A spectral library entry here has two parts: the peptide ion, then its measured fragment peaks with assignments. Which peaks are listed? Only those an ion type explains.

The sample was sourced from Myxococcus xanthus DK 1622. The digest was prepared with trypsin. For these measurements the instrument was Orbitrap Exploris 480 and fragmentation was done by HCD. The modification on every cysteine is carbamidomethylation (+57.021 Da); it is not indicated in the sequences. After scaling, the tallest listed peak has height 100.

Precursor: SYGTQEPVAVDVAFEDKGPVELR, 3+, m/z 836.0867
251.102 [16] b2
258.109 [7] int QE
268.166 [4] int PVA
269.125 [7] int GTQ-H2O
287.135 [5] int GTQ
288.203 [10] y2
308.124 [10] b3
391.163 [5] b4-H2O
409.177 [6] b4
416.179 [5] int GTQE
482.259 [5] int PVAVD
537.234 [5] b5
648.267 [9] b6-H2O
666.281 [6] b6
670.392 [9] y6
737.880 [5] y13 2+
738.379 [6] y13 2+ 13C
787.415 [6] y14 2+
798.483 [4] y7
822.933 [14] y15 2+
830.082 [6] p-H2O 3+
913.510 [7] y8
920.996 [100] y17 2+
976.509 [11] y18-H2O 2+
985.514 [29] y18 2+
1041.034 [12] y19-NH3 2+
1049.556 [12] y19 2+
1100.080 [5] y20 2+
1100.583 [8] y20 2+ 13C
1119.579 [5] y21-H2O 2+
1128.592 [27] y21 2+
1189.618 [10] y10
1260.663 [13] y11
1359.733 [6] y12
1474.756 [10] y13
Chance of being right: 0.99

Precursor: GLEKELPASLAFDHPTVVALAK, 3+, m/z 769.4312
258.145 [12] int EK
300.157 [10] b3
331.234 [10] y3
371.230 [7] int LEK
399.761 [6] y8 2+
402.272 [7] y4
428.252 [9] b4
468.289 [26] y9 2+
539.282 [14] b5-H2O
557.292 [27] b5
634.854 [8] y12 2+
669.718 [22] y19 3+
670.379 [63] b6
712.729 [8] y20 3+
713.067 [14] y20 3+ 13C
734.913 [7] y14 2+
735.413 [9] y14 2+ 13C
754.895 [15] b14 2+
763.425 [9] p-H2O 3+
798.509 [50] y8
809.957 [7] y16-H2O 2+
818.959 [100] y16 2+
875.499 [34] y17 2+
903.472 [12] b17 2+
925.501 [9] b9
931.521 [8] y18-NH3 2+
935.574 [15] y9
940.020 [30] y18 2+
940.521 [45] y18 2+ 13C
953.014 [11] b18 2+
988.530 [24] b19 2+
1004.075 [9] y19 2+
1045.072 [11] b20 2+
1050.588 [13] y10
1080.590 [9] b21 2+
1109.630 [7] b11
1197.655 [19] y11
1268.688 [12] y12
1371.721 [13] b13
Chance of being right: 0.99

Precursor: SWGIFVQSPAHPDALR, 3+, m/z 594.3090
261.160 [9] int IF
274.118 [77] b2
315.168 [8] int VQS
318.180 [35] int GIF
331.140 [77] b3
354.695 [7] y6 2+
359.239 [19] y3
375.203 [14] int FVQ
417.249 [13] int GIFV
438.737 [33] y8 2+
482.256 [29] y9 2+
537.278 [19] y10-H2O 2+
537.772 [32] y10-NH3 2+
546.286 [28] y10 2+
571.319 [74] y5
660.343 [7] y12-H2O 2+
669.351 [100] y12 2+
708.384 [11] y6
725.895 [13] y13 2+
754.403 [62] y14 2+
779.410 [9] y7
876.469 [89] y8
963.497 [65] y9
1073.551 [6] b10
1074.543 [16] y10-NH3
1091.557 [45] y10
1190.618 [9] y11
1337.695 [7] y12
Chance of being right: 0.99

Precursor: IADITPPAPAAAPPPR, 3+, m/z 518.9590
266.150 [25] int PPA
272.173 [5] y2
300.156 [22] b3
311.172 [14] int APAA
330.168 [3] int DIT
352.199 [3] y3-NH3
367.197 [5] int TPPA
369.225 [13] y3
385.245 [5] a4
388.725 [30] y8 2+
401.203 [7] int ADIT
413.239 [4] b4
434.242 [11] int PPAPA
449.251 [6] y4-NH3
466.278 [100] y4
472.771 [3] y10 2+
496.275 [11] b5-H2O
514.289 [11] b5
521.296 [56] y11 2+
537.315 [24] y5
608.352 [35] y6
611.343 [8] b6
679.389 [19] y7
761.420 [5] b8-H2O
776.443 [35] y8
779.428 [25] b8
847.479 [6] y9
944.530 [12] y10
947.523 [5] b10
1041.584 [7] y11
Chance of being right: 0.99